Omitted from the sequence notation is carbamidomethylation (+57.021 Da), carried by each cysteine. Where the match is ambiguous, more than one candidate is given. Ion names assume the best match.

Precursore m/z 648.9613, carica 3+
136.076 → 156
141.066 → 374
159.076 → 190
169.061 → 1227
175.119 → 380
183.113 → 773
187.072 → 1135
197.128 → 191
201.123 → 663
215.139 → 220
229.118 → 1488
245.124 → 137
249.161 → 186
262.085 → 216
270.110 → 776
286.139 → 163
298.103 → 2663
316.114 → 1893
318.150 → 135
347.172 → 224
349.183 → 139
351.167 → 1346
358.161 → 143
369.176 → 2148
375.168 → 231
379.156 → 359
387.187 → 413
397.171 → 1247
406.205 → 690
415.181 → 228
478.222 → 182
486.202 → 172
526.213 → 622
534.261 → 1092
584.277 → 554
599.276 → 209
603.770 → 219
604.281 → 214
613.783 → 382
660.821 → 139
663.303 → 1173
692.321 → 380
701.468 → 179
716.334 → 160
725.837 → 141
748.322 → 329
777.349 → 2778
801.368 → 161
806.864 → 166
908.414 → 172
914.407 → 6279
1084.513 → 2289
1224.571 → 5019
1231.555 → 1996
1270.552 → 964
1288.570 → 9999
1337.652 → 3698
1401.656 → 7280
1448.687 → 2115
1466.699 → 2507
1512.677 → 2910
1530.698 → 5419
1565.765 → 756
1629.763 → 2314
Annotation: a2 = 159.076 | b2-18 = 169.061 | y1 = 175.119 | b2 = 187.072 | int(EV-28) = 201.123 | int(EV) = 229.118 | y2-17 = 245.124 | int(GM[Oxidation]G) = 262.085 | int(GEV) = 286.139 | b3-18 = 298.103 | b3 = 316.114 | int(IGM[Oxidation]) = 318.150 | y3 = 349.183 | int(EVE) = 358.161 | int(IGM[Oxidation]G) = 375.168 | a4 = 387.187 | b4-18 = 397.171 | y4 = 406.205 | b4 = 415.181 | b5-18 = 526.213 | y5 = 534.261 | y6 = 663.303 | y13-18(2+) = 692.321 | y7 = 777.349 | y17(2+) = 908.414 | y8 = 914.407 | y10 = 1084.513 | y12-64 = 1224.571 | y11 = 1231.555 | y12-18 = 1270.552 | y12 = 1288.570 | y13-64 = 1337.652 | y13 = 1401.656 | y14-64 = 1466.699 | y14-18 = 1512.677 | y14 = 1530.698 | y15-64 = 1565.765 | y15 = 1629.763
Potential peptides:
1. EGEVEIGM[Oxidation]GIHNEQGSSR - near certain, 99%
Chemical formula: C77H125N25O32S
Monoisotopic mass: 1943.8643 Da
Mass error: -1.2 ppm
Matched intensity: 85%
Bond coverage: 15 of 17
From protein: Dihydroxyacetone kinase (SMACR_02626, A0A8S9A4M4)
Protein positions: 240-257
Organism: Sordaria macrospora
Neutral mass: 1943.862 Da

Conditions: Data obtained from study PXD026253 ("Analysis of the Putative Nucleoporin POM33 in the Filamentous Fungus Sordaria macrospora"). The sample analysed here came from Sordaria macrospora. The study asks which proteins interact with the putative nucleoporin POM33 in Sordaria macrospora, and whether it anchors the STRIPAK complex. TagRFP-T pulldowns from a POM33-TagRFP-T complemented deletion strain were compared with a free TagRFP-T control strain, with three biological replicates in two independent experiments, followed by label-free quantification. Recorded for this sample: material: mycelium; medium: biomalt maize medium (BMM), liquid; time: 3 days growth; extract: anti-TagRFP-T pulldown, in-gel tryptic digest. The proteins had been digested by trypsin. Tandem mass spectra were obtained on Q Exactive HF. Fragment peaks have been charge-reduced to 1+ wherever their charge could be determined.